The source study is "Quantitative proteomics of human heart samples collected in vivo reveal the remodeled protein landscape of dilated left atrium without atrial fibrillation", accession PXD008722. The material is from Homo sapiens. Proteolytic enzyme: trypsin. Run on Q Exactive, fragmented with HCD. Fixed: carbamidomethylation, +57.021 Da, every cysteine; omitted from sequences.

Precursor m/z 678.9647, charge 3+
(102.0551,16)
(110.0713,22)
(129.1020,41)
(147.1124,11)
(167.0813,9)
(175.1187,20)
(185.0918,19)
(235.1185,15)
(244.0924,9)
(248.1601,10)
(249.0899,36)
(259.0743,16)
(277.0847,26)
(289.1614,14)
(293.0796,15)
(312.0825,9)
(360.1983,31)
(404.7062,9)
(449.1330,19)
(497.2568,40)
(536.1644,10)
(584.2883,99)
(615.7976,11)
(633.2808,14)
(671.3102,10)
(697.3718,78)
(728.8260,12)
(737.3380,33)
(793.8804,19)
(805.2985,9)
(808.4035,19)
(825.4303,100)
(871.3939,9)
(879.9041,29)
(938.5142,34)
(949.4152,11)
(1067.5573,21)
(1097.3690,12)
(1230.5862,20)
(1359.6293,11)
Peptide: M(ox)EGDLNEM(diox)EIQLSHANR (90%)
Monoisotopic mass: 2033.8783 Da
Bonds covered: 14 of 16
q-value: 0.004
Precursor neutral mass: 2033.872 Da
Fragment ions: 175.1187 is y(1) | 289.1614 is y(2) | 360.1983 is y(3) | 497.2568 is y(4) | 584.2883 is y(5) | 697.3718 is y(6) | 825.4303 is y(7) | 938.5142 is y(8) | 1067.5573 is y(9) | 1230.5862 is y(10) | 615.7976 is y(10)++ | 1359.6293 is y(11) | 737.3380 is y(12)++ | 793.8804 is y(13)++ | 879.9041 is y(15)++ | 277.0847 is b(2) | 449.1330 is b(4) | 805.2985 is b(7) | 1097.3690 is b(9) | 808.4035 is y(7)-NH3 | 404.7062 is y(7)-NH3++ | 671.3102 is y(11)-H2O++ | 728.8260 is y(12)-NH3++ | 871.3939 is y(15)-NH3++ | 259.0743 is b(2)-H2O | 249.0899 is a(2) | 244.0924 is internal-NE | 293.0796 is internal-EM(diox) | 536.1644 is internal-NEM(diox)E | 102.0551 is immonium E | 110.0713 is immonium H